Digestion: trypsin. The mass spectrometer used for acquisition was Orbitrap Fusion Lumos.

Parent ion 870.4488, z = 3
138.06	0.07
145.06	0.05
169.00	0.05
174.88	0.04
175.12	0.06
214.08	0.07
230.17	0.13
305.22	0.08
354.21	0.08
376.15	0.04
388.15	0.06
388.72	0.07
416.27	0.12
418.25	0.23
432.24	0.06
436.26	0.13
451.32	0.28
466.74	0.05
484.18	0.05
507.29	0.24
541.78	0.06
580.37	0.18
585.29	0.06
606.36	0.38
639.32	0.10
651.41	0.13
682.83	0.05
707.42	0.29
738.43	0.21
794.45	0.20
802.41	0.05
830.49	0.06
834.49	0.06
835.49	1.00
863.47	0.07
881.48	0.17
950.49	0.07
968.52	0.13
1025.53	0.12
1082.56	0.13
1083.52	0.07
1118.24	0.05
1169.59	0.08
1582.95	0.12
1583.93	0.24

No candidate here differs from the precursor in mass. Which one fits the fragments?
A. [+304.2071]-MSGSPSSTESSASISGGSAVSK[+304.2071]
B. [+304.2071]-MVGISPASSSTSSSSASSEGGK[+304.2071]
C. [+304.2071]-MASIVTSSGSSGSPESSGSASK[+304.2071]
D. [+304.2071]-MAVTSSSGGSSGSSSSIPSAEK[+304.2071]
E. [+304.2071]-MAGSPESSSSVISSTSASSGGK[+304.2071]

Answer: D ([+304.2071]-MAVTSSSGGSSGSSSSIPSAEK[+304.2071]).

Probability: 99%
Peaks accounted for:
835.49  y5
606.36  b3
707.42  b4
451.32  y1
507.29  b2
418.25  y5^2
738.43  y4
794.45  b5
580.37  y2
881.48  b6
436.26  b1
651.41  y3
968.52  b7
1082.56  b9
1025.53  b8
1169.59  b10
305.22  whole tag
863.47  b6-H2O
950.49  b7-H2O
145.06  int. SG